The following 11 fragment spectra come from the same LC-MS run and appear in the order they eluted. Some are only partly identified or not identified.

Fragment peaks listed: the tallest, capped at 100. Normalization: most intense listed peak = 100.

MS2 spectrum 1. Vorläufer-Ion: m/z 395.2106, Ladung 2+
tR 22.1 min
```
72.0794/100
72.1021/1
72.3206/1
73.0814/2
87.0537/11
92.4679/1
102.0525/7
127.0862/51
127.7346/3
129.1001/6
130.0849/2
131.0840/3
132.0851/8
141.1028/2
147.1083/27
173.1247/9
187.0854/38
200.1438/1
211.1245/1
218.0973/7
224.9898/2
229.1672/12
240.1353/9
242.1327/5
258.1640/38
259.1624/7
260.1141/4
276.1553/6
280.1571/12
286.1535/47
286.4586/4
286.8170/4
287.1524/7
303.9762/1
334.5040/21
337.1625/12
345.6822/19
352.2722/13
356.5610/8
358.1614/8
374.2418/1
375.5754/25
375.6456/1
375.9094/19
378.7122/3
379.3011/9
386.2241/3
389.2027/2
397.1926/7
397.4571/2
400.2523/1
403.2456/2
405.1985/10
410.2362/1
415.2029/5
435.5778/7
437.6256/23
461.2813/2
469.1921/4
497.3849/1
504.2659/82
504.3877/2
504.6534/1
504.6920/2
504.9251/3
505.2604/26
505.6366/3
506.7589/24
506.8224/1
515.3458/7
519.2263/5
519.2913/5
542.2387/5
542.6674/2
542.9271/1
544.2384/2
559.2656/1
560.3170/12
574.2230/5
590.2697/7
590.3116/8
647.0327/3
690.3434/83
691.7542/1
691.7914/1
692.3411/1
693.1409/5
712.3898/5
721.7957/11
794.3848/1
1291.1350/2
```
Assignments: no ion series assigned
Candidate peptides: no peptide assigned

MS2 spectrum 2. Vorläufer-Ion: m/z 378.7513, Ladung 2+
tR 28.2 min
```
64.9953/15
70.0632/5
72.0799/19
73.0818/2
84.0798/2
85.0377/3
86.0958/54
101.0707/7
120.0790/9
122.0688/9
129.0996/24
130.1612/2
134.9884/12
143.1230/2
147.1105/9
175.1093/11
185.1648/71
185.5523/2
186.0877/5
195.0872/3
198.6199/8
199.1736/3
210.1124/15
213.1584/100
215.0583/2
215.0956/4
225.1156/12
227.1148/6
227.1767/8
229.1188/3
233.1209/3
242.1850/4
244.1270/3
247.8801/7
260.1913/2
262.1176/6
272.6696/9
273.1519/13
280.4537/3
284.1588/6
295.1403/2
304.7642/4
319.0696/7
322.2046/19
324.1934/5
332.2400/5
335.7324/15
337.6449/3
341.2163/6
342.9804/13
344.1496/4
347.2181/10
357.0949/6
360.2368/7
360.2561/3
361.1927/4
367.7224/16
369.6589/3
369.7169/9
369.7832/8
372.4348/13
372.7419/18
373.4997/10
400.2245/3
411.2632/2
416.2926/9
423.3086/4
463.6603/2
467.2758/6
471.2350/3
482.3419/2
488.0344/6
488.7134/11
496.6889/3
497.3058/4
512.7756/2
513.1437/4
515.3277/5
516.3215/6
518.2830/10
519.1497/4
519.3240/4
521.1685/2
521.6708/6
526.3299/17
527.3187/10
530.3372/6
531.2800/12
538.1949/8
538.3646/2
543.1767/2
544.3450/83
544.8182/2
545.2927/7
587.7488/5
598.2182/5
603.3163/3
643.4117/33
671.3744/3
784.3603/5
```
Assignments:
y1+ +K	147.1105
y2+ +I	260.1913
y4+ +GV	416.2926
y5+ +Q	544.3450
y5++	272.6696
y6+ +V	643.4117
y6++	322.2046
b2+ +LV	213.1584
b3+ +Q	341.2163
b5+ +GV	497.3058
y2-H2O+	242.1850
y5-NH3+	527.3187
b3-NH3+	324.1934
a2+	185.1648
int QG	186.0877
imm. V	72.0799
imm. K-NH3	84.0798
imm. L/I	86.0958
imm. Q	101.0707
imm. V M+1	73.0818
Candidate peptides:
1. LVQGVIK | 0.60
2. something unlisted | 0.40

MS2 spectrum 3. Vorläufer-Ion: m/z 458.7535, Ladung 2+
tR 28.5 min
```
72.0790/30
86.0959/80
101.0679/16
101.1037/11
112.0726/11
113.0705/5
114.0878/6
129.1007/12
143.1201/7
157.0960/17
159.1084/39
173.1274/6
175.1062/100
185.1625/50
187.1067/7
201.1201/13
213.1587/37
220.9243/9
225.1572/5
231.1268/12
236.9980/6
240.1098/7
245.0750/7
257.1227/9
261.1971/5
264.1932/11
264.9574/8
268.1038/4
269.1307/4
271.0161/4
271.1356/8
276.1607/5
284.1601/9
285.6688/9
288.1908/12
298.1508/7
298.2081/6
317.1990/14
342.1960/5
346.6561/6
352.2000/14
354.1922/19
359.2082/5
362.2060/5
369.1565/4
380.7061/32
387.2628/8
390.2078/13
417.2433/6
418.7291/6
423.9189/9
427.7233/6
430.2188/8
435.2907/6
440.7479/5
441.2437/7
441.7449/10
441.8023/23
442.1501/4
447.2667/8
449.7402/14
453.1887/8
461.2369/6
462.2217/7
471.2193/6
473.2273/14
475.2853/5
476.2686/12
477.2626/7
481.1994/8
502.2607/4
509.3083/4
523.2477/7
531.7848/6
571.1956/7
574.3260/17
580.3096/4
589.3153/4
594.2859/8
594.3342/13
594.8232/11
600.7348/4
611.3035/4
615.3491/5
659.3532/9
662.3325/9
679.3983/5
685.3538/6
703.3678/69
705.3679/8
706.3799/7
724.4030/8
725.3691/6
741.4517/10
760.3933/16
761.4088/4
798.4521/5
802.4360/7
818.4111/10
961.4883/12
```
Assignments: no ion series assigned
Candidate peptides: unassigned

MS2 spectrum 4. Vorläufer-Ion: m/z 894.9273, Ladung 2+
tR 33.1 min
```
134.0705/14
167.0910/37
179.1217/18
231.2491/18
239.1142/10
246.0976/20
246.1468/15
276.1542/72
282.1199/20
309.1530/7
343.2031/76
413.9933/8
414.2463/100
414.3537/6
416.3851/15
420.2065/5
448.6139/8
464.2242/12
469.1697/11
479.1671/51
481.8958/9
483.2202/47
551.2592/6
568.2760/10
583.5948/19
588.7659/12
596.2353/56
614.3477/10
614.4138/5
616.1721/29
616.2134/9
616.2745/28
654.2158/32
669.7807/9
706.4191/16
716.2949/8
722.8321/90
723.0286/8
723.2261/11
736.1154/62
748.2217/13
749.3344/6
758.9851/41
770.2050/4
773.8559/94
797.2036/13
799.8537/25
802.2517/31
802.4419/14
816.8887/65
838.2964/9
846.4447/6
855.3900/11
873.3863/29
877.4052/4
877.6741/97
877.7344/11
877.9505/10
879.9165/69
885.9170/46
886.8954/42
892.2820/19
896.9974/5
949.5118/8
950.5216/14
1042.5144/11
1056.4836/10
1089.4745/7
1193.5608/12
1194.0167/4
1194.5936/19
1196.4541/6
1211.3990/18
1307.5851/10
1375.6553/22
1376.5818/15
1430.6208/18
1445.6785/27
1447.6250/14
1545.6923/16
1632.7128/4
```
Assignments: no ion series assigned
Candidate peptides: no peptide assigned

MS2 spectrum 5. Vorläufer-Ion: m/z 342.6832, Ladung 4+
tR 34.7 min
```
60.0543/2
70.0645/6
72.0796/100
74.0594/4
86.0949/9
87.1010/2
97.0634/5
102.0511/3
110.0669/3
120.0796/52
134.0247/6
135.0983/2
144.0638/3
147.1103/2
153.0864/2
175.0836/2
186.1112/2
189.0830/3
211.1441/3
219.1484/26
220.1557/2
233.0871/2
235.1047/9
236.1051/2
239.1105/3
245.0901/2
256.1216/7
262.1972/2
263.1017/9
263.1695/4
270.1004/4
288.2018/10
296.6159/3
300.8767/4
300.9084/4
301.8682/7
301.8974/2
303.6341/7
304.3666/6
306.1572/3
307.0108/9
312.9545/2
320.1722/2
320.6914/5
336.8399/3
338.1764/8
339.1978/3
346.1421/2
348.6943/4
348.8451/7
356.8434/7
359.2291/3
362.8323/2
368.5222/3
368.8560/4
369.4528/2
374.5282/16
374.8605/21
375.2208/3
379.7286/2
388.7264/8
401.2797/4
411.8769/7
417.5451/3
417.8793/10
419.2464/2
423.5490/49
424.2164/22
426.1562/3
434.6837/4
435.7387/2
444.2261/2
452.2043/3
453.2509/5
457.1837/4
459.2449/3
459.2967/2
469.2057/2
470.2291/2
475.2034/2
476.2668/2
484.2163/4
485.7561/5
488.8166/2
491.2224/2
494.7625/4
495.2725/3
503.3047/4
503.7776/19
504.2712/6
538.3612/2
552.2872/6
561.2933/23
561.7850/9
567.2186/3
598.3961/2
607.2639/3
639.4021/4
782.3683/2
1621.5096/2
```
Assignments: no ion series assigned
Candidate peptides: unassigned

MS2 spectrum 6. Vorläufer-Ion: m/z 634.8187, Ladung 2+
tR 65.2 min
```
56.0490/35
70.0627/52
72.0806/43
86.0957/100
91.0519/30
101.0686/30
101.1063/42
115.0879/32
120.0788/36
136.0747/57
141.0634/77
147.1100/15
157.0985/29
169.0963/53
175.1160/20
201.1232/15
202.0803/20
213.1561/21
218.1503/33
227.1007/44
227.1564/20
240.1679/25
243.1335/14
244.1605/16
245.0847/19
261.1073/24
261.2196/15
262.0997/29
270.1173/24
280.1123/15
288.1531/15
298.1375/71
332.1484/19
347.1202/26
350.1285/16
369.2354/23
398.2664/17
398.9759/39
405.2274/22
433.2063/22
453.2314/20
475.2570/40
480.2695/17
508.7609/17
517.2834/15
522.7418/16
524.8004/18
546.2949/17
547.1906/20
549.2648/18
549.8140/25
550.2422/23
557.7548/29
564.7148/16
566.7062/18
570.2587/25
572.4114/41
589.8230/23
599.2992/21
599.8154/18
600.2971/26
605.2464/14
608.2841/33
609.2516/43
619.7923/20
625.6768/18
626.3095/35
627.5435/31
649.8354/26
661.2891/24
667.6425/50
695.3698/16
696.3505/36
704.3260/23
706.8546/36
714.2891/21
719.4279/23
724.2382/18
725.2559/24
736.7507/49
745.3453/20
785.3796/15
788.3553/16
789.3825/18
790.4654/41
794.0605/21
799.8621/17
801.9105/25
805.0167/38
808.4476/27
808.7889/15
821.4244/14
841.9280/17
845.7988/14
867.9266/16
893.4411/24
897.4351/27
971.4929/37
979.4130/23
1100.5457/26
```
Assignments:
y1+ +K	147.1100
y2+ +A	218.1503
y7+	808.4476
y8+ +Y	971.4929
y9+ +E	1100.5457
y10++ +P	599.2992
b2+ +AP	169.0963
b3+ +E	298.1375
y2-NH3+	201.1232
prec-NH3++	626.3095
imm. P	70.0627
imm. L/I	86.0957
imm. K	101.1063
imm. F	120.0788
imm. Y	136.0747
Candidate peptides:
1. APEYLGC[Carbamidomethyl]IFAK | 0.50
2. something unlisted | 0.50

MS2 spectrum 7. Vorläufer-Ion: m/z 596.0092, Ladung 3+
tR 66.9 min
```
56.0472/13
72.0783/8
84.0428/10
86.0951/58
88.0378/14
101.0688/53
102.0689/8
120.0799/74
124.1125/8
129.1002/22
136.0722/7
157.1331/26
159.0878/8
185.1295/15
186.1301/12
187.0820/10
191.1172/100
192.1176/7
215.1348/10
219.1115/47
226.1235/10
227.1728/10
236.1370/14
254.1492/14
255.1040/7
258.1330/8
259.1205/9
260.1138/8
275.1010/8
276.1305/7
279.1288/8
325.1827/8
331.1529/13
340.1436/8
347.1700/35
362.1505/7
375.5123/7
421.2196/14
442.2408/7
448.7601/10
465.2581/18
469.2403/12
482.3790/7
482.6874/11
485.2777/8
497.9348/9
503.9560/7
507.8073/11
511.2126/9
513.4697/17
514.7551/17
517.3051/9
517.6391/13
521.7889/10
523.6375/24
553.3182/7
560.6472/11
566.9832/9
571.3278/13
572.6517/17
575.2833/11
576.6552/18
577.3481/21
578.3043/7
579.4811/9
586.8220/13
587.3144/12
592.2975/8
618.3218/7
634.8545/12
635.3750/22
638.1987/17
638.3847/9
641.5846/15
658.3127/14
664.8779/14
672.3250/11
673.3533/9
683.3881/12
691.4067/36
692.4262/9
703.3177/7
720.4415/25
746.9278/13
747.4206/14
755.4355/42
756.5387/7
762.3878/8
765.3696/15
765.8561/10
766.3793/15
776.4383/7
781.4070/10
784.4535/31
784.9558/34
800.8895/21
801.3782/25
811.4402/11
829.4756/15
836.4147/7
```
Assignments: no ion series assigned
Candidate peptides: no confident match

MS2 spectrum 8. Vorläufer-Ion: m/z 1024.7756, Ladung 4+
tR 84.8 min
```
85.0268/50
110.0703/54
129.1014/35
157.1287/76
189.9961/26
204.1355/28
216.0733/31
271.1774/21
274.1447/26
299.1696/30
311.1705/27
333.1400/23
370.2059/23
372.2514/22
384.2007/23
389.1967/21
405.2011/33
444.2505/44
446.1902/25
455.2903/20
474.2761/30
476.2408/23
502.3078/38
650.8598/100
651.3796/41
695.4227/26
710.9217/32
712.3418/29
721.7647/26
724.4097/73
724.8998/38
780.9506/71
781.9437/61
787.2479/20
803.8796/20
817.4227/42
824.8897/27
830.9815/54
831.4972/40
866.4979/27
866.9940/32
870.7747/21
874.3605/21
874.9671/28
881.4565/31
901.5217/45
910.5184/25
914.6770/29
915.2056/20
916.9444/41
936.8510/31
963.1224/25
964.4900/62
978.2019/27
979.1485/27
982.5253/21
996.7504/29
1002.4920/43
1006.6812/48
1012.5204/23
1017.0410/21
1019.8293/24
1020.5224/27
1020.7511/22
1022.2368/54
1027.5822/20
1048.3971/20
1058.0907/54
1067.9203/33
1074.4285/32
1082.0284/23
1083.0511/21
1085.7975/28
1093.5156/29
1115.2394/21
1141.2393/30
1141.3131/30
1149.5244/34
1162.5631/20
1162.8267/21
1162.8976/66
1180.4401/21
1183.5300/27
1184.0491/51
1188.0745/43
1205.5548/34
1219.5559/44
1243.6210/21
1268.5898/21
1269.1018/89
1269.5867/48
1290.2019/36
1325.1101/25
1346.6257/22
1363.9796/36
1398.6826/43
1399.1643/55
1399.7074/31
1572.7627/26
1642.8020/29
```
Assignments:
y2+ +GK	204.1355
y4+ +SN	405.2011
y5+ +A	476.2408
y21+++	712.3418
y23++ +AC[Carbamidomethyl]	1183.5300
y25++ +VA	1268.5898
y26++ +I	1325.1101
y27++ +F	1398.6826
y34+++	1162.5631
b4+	370.2059
b13++	650.8598
b14++ +F	724.4097
b15++ +I	780.9506
b18++ +VAA	901.5217
y1-H2O+	129.1014
y30-NH3++	1572.7627
prec-NH3++++	1020.5224
imm. H	110.0703
y34+++ M+1	1162.8976
Candidate peptides:
1. AIGQIKPAGVEVHFIVAAC[Carbamidomethyl]ENMISGTGMRPGDIVTASNGK | 0.90

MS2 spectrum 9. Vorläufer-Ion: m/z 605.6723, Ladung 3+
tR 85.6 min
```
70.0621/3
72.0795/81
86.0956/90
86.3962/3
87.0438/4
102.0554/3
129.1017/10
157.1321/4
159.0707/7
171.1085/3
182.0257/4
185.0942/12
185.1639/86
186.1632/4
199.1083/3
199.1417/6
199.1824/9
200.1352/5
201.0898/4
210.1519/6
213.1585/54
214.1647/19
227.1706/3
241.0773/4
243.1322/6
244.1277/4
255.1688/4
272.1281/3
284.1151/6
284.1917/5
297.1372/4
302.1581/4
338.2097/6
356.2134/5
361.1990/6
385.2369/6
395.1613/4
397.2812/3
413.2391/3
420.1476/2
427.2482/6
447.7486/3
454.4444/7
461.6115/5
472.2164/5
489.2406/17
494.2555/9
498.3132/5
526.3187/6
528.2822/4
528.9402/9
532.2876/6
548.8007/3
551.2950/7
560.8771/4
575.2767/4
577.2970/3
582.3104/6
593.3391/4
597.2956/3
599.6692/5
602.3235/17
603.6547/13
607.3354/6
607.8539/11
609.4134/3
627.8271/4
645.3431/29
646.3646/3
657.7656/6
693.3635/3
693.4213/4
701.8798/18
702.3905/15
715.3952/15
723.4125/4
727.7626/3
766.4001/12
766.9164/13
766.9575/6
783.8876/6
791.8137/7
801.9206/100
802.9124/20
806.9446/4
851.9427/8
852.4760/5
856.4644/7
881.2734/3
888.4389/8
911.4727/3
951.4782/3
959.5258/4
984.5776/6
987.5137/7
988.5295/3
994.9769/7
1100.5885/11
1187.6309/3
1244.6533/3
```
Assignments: no ion series assigned
Candidate peptides: no confident match

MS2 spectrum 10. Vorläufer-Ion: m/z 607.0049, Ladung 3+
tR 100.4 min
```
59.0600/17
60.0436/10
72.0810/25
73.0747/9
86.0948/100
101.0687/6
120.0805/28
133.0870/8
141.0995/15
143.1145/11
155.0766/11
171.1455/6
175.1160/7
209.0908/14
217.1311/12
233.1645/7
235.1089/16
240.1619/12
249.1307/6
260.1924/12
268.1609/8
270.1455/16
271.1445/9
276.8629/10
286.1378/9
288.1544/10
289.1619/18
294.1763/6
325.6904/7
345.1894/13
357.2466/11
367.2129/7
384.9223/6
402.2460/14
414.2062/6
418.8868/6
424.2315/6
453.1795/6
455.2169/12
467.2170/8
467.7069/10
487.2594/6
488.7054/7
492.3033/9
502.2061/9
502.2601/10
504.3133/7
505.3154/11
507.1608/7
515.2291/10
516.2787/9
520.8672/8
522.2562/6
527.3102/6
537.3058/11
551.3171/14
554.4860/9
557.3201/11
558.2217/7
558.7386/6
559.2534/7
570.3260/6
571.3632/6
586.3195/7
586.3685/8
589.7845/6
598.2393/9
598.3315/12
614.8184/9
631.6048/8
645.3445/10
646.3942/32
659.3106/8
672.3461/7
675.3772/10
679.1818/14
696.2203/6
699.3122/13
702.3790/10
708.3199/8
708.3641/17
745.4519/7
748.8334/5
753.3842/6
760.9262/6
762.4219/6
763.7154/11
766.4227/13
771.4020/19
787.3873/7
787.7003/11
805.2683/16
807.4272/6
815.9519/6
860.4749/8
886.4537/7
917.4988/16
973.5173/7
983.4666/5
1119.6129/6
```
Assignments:
y2+ +LK	260.1924
y3+ +P	357.2466
y4+ +F	504.3133
y6+ +AA	646.3942
y7+ +V	745.4519
y8+ +D	860.4749
y9+ +G	917.4988
y15++	766.4227
y16++ +V	815.9519
b3+ +TSV	288.1544
b7+	702.3790
y16-NH3++	807.4272
b3-H2O+	270.1455
b6-H2O+	537.3058
b8-H2O+	771.4020
int PGI	268.1609
int IGD	286.1378
int PGIFS	502.2601
imm. S	60.0436
imm. V	72.0810
imm. L/I	86.0948
imm. F	120.0805
Candidate peptides:
1. TSVPGIFSIGDVAAFPLK | 0.99

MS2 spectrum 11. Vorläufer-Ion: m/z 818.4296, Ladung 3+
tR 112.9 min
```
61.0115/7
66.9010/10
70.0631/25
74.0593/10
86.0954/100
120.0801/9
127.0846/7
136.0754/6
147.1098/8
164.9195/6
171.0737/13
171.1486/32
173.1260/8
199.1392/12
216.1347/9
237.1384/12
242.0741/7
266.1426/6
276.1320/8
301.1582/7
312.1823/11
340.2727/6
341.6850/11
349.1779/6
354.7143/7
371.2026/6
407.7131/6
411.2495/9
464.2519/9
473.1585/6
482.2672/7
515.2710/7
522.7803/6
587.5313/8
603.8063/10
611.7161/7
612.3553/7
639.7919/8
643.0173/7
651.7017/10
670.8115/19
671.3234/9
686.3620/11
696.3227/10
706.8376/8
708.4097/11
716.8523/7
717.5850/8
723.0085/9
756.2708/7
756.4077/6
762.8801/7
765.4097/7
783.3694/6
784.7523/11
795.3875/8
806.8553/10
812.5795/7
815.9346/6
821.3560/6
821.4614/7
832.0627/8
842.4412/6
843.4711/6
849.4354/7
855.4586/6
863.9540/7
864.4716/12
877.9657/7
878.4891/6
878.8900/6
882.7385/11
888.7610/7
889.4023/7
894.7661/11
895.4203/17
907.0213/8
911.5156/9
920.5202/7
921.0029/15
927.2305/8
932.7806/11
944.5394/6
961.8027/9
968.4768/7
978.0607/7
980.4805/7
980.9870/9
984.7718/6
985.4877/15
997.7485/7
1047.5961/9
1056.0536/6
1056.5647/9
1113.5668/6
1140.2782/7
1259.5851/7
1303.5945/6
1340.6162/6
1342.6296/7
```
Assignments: no ion series assigned
Candidate peptides: unidentified

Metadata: This sample is of Morus alba origin. Recorded for this sample: material: suspension culture cells; extract: total protein, phenol extraction, tryptic digest; treatment: control (unelicited); time: 72 h. Proteins were cut into peptides with trypsin. Acquired on 6550 iFunnel Q-TOF LC/MS with CID.